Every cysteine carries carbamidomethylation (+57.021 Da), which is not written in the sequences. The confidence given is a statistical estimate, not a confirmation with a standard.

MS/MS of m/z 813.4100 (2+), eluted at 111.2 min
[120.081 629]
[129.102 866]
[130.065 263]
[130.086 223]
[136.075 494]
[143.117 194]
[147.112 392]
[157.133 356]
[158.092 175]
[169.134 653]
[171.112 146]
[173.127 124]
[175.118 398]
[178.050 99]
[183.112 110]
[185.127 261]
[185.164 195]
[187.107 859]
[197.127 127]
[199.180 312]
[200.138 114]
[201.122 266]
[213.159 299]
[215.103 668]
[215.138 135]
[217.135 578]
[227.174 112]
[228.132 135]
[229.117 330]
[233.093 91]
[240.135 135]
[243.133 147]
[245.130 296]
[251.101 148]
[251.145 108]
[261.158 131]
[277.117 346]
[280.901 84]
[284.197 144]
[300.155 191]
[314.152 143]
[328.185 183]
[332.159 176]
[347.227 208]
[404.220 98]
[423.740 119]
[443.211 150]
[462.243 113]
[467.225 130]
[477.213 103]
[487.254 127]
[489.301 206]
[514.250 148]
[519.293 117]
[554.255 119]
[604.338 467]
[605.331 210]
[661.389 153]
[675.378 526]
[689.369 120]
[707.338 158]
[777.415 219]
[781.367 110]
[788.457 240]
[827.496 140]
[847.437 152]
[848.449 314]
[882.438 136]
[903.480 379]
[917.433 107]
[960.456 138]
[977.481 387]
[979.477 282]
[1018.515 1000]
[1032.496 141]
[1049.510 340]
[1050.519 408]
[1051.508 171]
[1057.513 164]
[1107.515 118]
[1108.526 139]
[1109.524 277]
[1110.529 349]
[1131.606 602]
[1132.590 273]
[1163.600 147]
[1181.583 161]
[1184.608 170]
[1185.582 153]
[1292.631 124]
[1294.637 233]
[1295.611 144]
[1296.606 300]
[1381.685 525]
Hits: {"LMSYIDDIASISAAR": "90%"}
PTMs: none | Formula: C70H116N18O24S | Calculated monoisotopic mass: 1624.8131 Da | Matched intensity: 31% | Order not fixed by the main ion series: L1-M2, S12-A14
Annotated peaks:
136.08 Imm-Y
158.09 y1-NH3
175.12 y1
217.14 a2
245.13 b2
300.16 int(DIA)
314.15 b3-H2O
332.16 b3
404.22 y4
477.21 b4-H2O
604.34 y6
675.38 y7
788.46 y8
903.48 y9
1018.52 y10
1109.52 b10
1110.53 b10 M+1
1131.61 y11
1294.64 y12
1381.69 y13

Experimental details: Sample organism: Bacillus atrophaeus ATCC 9372. Conditions of this sample: strain: ATCC 9372; material: spores; extract: SDS-PAGE single band, trypsin digest. Digestion was done with trypsin. Mass spectrometer: Q Exactive HF.